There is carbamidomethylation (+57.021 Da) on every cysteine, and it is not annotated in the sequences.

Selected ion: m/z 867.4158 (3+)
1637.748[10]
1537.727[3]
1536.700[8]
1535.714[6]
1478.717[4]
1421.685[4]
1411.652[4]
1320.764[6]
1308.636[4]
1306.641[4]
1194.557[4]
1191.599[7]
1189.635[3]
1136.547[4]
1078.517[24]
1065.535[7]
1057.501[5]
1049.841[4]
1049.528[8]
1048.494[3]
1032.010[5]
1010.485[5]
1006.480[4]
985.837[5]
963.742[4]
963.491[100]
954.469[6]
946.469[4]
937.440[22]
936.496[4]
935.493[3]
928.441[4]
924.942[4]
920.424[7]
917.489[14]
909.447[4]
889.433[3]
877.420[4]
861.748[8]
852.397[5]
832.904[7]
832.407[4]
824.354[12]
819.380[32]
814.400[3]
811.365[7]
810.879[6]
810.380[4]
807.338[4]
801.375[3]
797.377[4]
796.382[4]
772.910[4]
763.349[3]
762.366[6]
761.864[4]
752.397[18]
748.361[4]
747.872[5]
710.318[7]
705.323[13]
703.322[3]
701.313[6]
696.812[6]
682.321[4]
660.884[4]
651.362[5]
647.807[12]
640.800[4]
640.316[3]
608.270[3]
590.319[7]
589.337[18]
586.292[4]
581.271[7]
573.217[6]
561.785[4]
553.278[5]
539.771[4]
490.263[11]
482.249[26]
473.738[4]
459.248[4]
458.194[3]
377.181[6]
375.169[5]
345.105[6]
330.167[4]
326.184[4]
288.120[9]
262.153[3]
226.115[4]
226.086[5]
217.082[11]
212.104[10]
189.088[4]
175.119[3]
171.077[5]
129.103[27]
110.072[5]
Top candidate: TDLNHENLKGGDDLDPNYVLS(fo)SR
How sure: 75%
Other contenders: TDLNHENLKGGDDLDPNYVLSS(fo)R 10%
The site of the modification is ambiguous.
From protein: Creatine kinase M-type (CKM, A0A6J0T6F6) | Organism: Pogona vitticeps
Peak labels (first sequence): 110.072 [immonium H]; 175.119 [y1]; 189.088 [a2]; 212.104 [internal PN]; 217.082 [b2]; 262.153 [y2]; 330.167 [b3]; 345.105 [internal GGDD]; 375.169 [internal PNY]; 377.181 [y3]; 473.738 [y8-NH3(2+)]; 482.249 [y8(2+)]; 490.263 [y4]; 539.771 [y9(2+)]; 553.278 [b10-NH3(2+)]; 561.785 [b10(2+)]; 581.271 [b5]; 589.337 [y5]; 647.807 [b12(2+)]; 682.321 [a6]; 696.812 [b13-NH3(2+)]; 705.323 [b13(2+)]; 710.318 [b6]; 752.397 [y6]; 761.864 [b14(2+)]; 762.366 [b14(2+) iso1]; 807.338 [b7-NH3]; 810.380 [b15-H2O(2+)]; 810.879 [b15-H2O(2+) iso1]; 819.380 [b15(2+)]; 824.354 [b7]; 832.407 [y15(2+)]; 832.904 [y15(2+) iso1]; 861.748 [precursor-NH3(3+)]; 909.447 [a8]; 920.424 [b8-NH3]; 937.440 [b8]; 946.469 [y8-NH3]; 963.491 [y8]; 1010.485 [y18(2+)]; 1048.494 [b9-NH3]; 1065.535 [b9]; 1078.517 [y9]; 1191.599 [y10]; 1306.641 [y11]; 1535.714 [y14]; 1637.748 [b15]

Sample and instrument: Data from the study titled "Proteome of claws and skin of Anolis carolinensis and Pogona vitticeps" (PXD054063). The study's record names Anolis carolinensis and Pogona vitticeps. The sample was digested using trypsin. The peptide ions were fragmented by HCD; the mass spectrometer was Orbitrap Exploris 480.